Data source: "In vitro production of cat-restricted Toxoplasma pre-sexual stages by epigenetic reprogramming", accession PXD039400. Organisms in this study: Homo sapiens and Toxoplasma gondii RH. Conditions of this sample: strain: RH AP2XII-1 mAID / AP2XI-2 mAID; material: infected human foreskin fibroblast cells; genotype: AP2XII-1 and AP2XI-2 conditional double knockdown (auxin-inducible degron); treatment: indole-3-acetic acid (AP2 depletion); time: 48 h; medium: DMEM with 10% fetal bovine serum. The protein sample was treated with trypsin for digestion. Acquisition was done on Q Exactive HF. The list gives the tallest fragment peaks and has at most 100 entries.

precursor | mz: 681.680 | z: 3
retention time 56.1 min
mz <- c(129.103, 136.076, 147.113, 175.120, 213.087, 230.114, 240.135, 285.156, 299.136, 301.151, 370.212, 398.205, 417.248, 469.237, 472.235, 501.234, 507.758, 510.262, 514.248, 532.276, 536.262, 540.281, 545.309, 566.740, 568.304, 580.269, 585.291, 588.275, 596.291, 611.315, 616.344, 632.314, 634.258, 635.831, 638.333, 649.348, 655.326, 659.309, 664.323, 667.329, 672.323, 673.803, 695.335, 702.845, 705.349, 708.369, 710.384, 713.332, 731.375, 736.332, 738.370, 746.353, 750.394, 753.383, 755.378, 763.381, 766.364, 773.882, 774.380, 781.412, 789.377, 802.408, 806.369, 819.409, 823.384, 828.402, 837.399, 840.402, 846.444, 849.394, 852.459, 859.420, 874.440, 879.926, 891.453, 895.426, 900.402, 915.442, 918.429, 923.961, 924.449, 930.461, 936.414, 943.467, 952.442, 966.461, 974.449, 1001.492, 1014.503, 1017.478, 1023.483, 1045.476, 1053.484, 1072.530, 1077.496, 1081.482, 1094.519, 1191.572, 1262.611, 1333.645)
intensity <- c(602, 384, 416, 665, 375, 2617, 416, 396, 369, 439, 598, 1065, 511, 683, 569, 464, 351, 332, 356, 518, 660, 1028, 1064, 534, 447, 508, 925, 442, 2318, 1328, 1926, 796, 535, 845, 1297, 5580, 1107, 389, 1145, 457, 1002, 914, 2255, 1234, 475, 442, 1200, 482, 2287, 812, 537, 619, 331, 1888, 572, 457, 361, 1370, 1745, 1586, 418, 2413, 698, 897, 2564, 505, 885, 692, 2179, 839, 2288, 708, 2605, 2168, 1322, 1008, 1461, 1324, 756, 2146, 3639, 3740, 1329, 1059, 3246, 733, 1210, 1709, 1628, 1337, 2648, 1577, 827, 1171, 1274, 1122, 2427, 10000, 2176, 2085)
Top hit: unassigned
Observed mass: 2042.018 Da